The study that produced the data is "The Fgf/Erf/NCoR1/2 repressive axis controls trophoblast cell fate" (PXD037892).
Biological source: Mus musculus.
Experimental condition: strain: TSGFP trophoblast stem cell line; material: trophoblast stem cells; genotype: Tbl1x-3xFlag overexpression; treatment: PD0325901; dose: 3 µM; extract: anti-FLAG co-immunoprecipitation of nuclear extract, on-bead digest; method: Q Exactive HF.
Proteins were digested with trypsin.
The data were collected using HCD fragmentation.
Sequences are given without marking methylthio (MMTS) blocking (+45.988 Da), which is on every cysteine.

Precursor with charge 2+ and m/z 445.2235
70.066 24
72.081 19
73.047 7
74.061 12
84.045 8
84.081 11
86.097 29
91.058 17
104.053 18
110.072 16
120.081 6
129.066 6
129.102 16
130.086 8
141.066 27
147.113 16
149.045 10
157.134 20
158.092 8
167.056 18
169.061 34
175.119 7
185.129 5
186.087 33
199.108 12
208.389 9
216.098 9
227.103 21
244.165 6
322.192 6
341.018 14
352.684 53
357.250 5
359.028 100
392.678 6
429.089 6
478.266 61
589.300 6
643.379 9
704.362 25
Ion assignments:
70.066: imm. P
84.045: imm. E-18
84.081: imm. K-17
120.081: imm. F
129.102: y1-18
130.086: y1-17
147.113: y1
158.092: a2
169.061: b2-17
186.087: b2
352.684: y6(2+)
478.266: y4
589.300: y5-18
704.362: y6
Peptide matches: {"ANPEPSFK": "90%"}
Modifications: none
Molecular formula: C40H60N10O13
Calculated mass: 888.4341 Da
Error: -1.9 ppm
Protein match: BCL-6 corepressor (Bcor, Q8CGN4)
Residues: 621-628
Stretches of unproven order: A1-N2, P3-E4, P5-F7